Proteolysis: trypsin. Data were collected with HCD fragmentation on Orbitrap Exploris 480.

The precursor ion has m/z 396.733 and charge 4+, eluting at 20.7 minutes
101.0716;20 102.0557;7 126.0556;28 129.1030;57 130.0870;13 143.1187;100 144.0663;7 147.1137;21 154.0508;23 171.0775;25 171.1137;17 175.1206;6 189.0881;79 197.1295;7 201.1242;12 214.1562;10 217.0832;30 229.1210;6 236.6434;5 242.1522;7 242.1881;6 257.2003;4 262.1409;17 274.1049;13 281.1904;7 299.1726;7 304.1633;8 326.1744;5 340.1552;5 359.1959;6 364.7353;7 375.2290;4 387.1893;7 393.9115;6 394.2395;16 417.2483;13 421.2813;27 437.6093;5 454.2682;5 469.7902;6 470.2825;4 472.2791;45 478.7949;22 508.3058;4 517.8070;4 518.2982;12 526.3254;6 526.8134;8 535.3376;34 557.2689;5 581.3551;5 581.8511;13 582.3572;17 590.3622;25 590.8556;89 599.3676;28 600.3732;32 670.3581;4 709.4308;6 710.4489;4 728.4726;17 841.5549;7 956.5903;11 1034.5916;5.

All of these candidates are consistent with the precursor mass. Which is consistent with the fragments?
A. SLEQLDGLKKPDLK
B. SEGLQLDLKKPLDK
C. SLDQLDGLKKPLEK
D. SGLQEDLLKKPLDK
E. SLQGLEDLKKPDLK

Result: B, SEGLQLDLKKPLDK. Matched b and y ions per candidate: 11 for A, 19 for B, 2 for C, 12 for D and 13 for E.

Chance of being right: 99%
Peak annotations:
143.1187,internal GL-CO
590.8556,y10-NH3^2
189.0881,a2
129.1030,y1-H2O
472.2791,y4
535.3376,y9^2
600.3732,y5
217.0832,b2
599.3676,y10^2
421.2813,y7^2
590.3622,y10-H2O^2
478.7949,y8^2
147.1137,y1
101.0716,Q immonium
262.1409,y2
728.4726,y6
171.1137,internal GL
274.1049,b3
130.0870,y1-NH3
201.1242,internal LD-CO
956.5903,y8
214.1562,internal LQ-CO
242.1522,internal LQ
102.0557,E immonium
387.1893,b4
841.5549,y7
299.1726,internal GLQ
281.1904,y7^3
364.7353,y6^2
242.1881,internal LK
469.7902,y8-H2O^2
229.1210,internal LD
359.1959,a4
437.6093,y11^3
454.2682,y4-H2O
236.6434,y4^2
326.1744,internal PLD
470.2825,y8-NH3^2
257.2003,internal KK
375.2290,y3